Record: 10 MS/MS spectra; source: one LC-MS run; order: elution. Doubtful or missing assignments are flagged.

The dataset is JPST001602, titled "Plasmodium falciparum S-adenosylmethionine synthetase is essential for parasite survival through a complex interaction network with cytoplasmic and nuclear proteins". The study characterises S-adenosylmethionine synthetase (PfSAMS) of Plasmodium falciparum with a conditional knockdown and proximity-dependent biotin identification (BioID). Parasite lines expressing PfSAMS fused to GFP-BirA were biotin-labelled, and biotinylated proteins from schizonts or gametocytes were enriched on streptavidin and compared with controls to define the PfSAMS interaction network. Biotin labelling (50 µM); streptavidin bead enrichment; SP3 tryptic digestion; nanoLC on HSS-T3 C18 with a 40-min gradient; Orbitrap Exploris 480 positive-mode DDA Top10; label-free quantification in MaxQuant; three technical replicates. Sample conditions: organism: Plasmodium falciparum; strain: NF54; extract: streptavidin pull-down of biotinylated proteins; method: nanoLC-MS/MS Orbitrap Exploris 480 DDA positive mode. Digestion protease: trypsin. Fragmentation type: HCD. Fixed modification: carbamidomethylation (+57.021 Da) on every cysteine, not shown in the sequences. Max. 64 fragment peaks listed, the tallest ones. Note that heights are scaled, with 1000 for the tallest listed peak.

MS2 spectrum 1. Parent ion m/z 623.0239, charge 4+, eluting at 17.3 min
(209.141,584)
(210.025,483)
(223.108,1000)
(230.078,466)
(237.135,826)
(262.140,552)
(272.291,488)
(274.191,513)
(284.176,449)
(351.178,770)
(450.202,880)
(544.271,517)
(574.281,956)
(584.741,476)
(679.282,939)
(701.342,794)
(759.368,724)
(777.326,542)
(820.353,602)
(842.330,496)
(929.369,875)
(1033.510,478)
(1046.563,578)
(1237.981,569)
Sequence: VHNNVHISANSNDGTSYNN(+0.98)GMDK (prob. 85%) / VHNNVHISANSNDGTSYN(+0.98)NGMDK (prob. 5%)
The fragments leave the site open.
Labelled peaks under the best match: 209.14 a2 | 230.08 internal ND | 237.14 b2 | 262.14 y2 | 351.18 b3 | 450.20 y4 | 701.34 b6 | 842.33 y7 | 929.37 y8

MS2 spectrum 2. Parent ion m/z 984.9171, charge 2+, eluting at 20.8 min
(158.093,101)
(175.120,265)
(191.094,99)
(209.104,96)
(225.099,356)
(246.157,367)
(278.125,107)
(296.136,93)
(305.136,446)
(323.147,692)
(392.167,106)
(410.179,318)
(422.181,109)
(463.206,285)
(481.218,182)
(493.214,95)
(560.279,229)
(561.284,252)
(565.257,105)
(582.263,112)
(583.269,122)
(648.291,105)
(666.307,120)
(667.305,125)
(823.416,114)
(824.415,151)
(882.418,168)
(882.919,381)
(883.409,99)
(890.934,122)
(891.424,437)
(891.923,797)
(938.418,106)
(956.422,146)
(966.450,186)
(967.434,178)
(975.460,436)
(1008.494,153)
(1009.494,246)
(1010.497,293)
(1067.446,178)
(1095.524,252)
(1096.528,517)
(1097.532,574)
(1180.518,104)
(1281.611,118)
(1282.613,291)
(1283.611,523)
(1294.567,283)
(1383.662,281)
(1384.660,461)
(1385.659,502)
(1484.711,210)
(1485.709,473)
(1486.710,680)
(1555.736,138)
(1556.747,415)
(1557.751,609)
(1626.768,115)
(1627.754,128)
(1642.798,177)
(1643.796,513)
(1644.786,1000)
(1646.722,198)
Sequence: DSEENVNLNQYNDEER as its M+1 isotope (prob. 65%)
Labelled peaks: 158.09 y1-NH3 | 175.12 y1 | 582.26 y9-NH3²⁺ | 1067.45 y8 | 1180.52 y9 | 1294.57 y10

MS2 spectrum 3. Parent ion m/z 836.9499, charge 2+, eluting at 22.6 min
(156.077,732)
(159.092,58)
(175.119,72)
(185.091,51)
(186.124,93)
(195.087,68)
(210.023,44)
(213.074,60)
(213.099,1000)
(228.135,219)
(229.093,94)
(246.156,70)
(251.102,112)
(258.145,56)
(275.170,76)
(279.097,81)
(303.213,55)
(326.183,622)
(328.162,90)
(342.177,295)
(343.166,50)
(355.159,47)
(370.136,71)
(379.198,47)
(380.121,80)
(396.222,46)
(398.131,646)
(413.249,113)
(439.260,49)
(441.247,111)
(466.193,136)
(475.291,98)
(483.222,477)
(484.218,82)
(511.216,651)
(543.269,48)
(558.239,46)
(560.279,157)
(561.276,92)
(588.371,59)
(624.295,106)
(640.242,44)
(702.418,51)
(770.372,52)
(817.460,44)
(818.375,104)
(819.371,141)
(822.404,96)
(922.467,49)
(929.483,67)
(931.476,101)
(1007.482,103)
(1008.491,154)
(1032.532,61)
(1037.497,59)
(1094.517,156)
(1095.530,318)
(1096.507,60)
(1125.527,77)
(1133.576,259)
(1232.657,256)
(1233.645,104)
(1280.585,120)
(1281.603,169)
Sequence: INNVVTTNN(+0.98)NITVQK (prob. 50%) / INNVVTTN(+0.98)NNITVQK (prob. 40%) / INNVVTTNNN(+0.98)ITVQK (prob. 5%)
The fragments leave the site open.
Labelled peaks under the best match: 228.14 b2 | 258.15 y2-NH3 | 275.17 y2 | 342.18 b3 | 413.25 a4 | 441.25 b4 | 475.29 y4 | 588.37 y5 | 702.42 y6 | 931.48 y8 | 1032.53 y9 | 1133.58 y10 | 1232.66 y11

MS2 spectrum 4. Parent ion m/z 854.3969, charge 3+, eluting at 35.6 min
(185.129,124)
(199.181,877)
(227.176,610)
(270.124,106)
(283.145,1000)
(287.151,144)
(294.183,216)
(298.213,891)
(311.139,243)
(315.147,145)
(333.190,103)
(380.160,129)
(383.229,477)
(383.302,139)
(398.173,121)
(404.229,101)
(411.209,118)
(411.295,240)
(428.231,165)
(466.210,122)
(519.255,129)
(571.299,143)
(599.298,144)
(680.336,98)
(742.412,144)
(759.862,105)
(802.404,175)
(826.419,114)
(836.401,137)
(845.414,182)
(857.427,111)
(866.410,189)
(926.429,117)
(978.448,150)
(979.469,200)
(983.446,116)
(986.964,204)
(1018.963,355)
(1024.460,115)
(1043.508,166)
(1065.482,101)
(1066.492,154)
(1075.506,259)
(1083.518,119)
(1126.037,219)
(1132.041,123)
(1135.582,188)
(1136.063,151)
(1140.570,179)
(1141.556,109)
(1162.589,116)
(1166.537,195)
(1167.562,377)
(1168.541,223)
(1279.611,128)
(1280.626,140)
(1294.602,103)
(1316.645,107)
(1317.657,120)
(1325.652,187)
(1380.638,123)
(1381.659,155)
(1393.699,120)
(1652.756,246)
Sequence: FYSVQFHPEGNN(+0.98)GPEDTSFLFK (prob. 60%) / FYSVQFHPEGN(+0.98)NGPEDTSFLFK (prob. 10%)
The fragments leave the site open.
Labelled peaks under the best match: 283.15 a2 | 294.18 y2 | 311.14 b2 | 380.16 b3-H2O | 398.17 b3 | 742.41 y6 | 857.43 y7 | 1024.46 y18-NH3²⁺ | 1066.49 y9-NH3 | 1083.52 y9 | 1126.04 y20²⁺ | 1140.57 y10 | 1652.76 y15

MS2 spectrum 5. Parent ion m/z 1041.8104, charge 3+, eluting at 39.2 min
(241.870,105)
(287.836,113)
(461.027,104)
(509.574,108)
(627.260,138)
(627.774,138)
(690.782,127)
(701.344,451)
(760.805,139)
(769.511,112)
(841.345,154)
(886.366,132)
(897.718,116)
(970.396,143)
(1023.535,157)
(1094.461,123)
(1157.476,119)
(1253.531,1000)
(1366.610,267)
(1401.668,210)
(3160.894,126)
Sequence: NPTLSLDNESNNDASALLPWEQYDEMR as its M+1 isotope (prob. 60%)
Labelled peaks: 627.26 y9²⁺ | 841.35 y6 | 970.40 y7 | 1253.53 y9 | 1366.61 y10

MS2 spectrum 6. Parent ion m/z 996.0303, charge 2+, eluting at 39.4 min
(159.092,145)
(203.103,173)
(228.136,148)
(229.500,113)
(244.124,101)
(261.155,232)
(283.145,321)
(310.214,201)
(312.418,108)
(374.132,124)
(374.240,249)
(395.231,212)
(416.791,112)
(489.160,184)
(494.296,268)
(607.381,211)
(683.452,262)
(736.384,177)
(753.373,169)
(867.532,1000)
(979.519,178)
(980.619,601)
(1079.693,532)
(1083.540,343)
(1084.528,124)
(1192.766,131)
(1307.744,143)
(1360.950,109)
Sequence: YFN(+0.98)GSNDIVLPSPLVINK (prob. 75%) / YFNGSN(+0.98)DIVLPSPLVINK (prob. 10%)
Labelled peaks under the best match: 228.14 internal IN | 244.12 y2-NH3 | 261.16 y2 | 283.15 a2 | 310.21 internal VLP | 374.13 internal N(+0.98)GSN | 374.24 y3 | 395.23 internal LPSP | 494.30 internal PSPLV | 607.38 internal PSPLVI | 683.45 y6 | 867.53 y8 | 980.62 y9 | 1079.69 y10 | 1192.77 y11

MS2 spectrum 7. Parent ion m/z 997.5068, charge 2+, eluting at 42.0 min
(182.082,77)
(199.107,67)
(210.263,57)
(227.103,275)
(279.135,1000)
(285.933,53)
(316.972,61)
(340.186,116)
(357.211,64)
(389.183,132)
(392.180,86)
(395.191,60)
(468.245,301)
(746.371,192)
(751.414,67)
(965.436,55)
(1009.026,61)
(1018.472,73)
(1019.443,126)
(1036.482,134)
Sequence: IYDMTINNALVPEIQPY (prob. 90%)
Peptide ends: one end was not made by the enzyme
Labelled peaks: 182.08 y1 | 199.11 internal PE-CO | 227.10 internal PE | 279.14 y2 | 340.19 internal PEI | 389.18 y3-H2O | 392.18 b3 | 468.25 internal PEIQ | 746.37 y6 | 965.44 b8 | 1018.47 b9-H2O | 1019.44 b9-NH3 | 1036.48 b9

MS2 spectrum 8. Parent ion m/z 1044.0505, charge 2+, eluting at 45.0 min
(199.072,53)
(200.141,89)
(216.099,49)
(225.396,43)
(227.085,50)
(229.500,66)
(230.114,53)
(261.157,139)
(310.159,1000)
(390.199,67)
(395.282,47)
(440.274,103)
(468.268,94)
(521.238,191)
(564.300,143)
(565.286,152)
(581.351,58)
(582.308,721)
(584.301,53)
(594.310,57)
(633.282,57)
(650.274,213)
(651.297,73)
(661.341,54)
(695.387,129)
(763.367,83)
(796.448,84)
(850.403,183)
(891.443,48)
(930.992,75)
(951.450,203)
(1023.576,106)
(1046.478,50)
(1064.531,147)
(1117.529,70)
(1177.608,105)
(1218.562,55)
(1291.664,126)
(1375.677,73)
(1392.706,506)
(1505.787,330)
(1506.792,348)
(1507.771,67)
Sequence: NLK(+226.08)ITNLLTSIEMENK (prob. 90%)
Labelled peaks: 200.14 a2 | 216.10 internal TN | 261.16 y2 | 390.20 y3 | 468.27 internal LK(+226.08) | 521.24 y4 | 564.30 b3-H2O | 565.29 b3-NH3 | 581.35 internal LK(+226.08)I | 582.31 b3 | 650.27 y5 | 695.39 b4 | 763.37 y6 | 796.45 b5 | 850.40 y7 | 951.45 y8 | 1023.58 b7 | 1064.53 y9 | 1177.61 y10 | 1291.66 y11 | 1375.68 y12-NH3 | 1392.71 y12 | 1505.79 y13 | 1506.79 y13+i

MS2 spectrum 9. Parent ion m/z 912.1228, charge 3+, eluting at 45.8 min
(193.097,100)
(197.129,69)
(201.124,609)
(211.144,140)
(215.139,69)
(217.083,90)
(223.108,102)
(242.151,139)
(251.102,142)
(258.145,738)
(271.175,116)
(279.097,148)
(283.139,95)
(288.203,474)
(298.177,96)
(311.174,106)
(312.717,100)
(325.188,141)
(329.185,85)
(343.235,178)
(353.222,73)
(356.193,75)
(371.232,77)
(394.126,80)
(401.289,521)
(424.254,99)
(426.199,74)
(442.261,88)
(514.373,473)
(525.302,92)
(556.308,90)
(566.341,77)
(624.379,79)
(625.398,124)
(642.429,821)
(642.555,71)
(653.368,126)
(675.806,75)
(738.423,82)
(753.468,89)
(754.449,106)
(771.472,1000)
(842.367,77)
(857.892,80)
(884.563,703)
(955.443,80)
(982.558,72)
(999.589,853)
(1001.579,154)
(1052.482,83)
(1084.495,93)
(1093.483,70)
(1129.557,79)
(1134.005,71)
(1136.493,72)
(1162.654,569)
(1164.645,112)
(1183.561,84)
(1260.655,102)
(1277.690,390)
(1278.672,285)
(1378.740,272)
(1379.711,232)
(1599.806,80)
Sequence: LNVNSYGTVSTGYTDYDLEQIILR (prob. 90%)
Peptide ends: one end was not made by the enzyme
Labelled peaks: 201.12 internal TV | 217.08 internal TD | 223.11 internal SY-CO | 242.15 internal QI | 251.10 internal SY | 258.15 internal GTV | 271.18 y2-NH3 | 279.10 internal DY | 288.20 y2 | 394.13 internal DYD | 401.29 y3 | 514.37 y4 | 625.40 y5-NH3 | 642.43 y5 | 753.47 y6-H2O | 754.45 y6-NH3 | 771.47 y6 | 884.56 y7 | 982.56 y8-NH3 | 999.59 y8 | 1162.65 y9 | 1260.66 y10-NH3 | 1277.69 y10 | 1378.74 y11

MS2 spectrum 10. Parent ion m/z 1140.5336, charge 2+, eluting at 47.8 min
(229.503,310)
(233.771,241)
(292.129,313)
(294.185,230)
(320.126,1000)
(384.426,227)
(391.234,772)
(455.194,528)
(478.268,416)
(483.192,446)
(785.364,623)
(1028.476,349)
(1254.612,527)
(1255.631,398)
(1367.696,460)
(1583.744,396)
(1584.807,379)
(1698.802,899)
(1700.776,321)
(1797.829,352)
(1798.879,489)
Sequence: N(+0.98)GFYVDSELLNELCFSPFK (prob. 90%)
Labelled peaks: 292.13 a3 | 294.19 y2 | 320.13 b3 | 391.23 y3 | 455.19 a4 | 478.27 y4 | 483.19 b4 | 785.36 y6 | 1254.61 y10 | 1367.70 y11 | 1698.80 y14